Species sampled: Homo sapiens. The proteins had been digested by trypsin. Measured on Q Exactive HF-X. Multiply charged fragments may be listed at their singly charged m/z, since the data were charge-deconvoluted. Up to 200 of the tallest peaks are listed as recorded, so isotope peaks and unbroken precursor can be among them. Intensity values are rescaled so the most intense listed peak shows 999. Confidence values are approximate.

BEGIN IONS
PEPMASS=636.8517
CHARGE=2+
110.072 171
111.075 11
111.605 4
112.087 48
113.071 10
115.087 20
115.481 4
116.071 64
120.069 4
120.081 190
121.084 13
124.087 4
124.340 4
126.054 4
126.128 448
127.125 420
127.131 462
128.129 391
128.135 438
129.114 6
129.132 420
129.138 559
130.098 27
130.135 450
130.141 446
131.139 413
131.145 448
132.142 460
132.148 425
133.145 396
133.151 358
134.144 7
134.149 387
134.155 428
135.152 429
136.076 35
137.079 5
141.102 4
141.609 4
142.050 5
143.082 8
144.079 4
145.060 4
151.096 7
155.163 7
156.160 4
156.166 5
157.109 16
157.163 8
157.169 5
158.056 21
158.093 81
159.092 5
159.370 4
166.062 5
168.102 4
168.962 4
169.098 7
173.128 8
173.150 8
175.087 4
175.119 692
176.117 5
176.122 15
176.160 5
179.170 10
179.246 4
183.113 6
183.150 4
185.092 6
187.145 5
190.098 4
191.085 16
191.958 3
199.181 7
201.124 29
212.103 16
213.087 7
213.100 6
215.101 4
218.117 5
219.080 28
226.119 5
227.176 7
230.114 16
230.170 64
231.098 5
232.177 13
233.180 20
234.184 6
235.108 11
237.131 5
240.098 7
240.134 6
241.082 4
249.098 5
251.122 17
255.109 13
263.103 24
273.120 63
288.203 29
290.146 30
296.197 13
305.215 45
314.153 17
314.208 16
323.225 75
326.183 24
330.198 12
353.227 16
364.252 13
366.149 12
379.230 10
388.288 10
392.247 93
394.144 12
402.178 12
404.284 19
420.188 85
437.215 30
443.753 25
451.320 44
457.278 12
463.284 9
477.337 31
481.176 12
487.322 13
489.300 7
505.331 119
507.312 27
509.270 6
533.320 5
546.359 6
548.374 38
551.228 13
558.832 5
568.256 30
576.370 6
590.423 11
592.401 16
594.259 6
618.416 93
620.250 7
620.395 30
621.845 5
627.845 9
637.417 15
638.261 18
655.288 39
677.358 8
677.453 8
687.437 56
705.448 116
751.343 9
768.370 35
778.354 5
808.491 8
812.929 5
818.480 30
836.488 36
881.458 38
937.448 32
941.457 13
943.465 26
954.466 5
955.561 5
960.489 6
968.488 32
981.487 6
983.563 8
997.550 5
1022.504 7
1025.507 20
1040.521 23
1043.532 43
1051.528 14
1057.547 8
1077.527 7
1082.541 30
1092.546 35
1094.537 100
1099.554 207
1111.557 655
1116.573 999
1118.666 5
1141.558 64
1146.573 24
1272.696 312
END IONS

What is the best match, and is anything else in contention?
[TMTpro]-SIISMFDR
Posterior probability: 0.99

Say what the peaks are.
175.119 [y1]; 129.138 [reporter]; 127.131 [reporter]; 132.142 [reporter]; 130.135 [reporter]; 126.128 [reporter]; 131.145 [reporter]; 130.141 [reporter]; 128.135 [reporter]; 135.152 [reporter]; 134.155 [reporter]; 132.148 [reporter]; 129.132 [reporter]; 127.125 [reporter]; 131.139 [reporter]; 133.145 [reporter]; 128.129 [reporter]; 134.149 [reporter]; 133.151 [reporter]; 1272.696 [p]; 120.081 [imm F]; 505.331 [b2]; 705.448 [b4]; 618.416 [b3]; 392.247 [b1]; 420.188 [y3-NH3]; 158.093 [y1-NH3]; 273.120 [y2-NH3]; 687.437 [b4-H2O]; 112.087 [imm R-NH3]; 305.215 [whole tag]; 655.288 [y5]; 881.458 [y7]; 836.488 [b5]; 768.370 [y6]; 477.337 [a2]; 437.215 [y3]; 818.480 [b5-H2O]; 290.146 [y2]; 568.256 [y4]; 157.109 [y1-H2O]; 314.208 [internal IIS]; 176.122 [y1 M+1]; 364.252 [a1]; 121.084 [imm F M+1]; 296.197 [internal IIS-H2O]; 487.322 [b2-H2O]; 551.228 [y4-NH3]; 366.149 [internal SMF]; 481.176 [internal SMFD]; 394.144 [internal MFD]; 590.423 [a3]; 627.845 [p-H2O^2]; 751.343 [y6-NH3]; 983.563 [b6]; 808.491 [a5]; 677.453 [a4]; 134.144 [reporter]; 129.114 [imm R]; 955.561 [a6]

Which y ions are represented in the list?
y1, y2, y3, y4, y5, y6 and y7.

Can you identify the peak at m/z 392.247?
Ion: b1. m/z: 392.247. Corresponds to the first residue (S), charge 1+.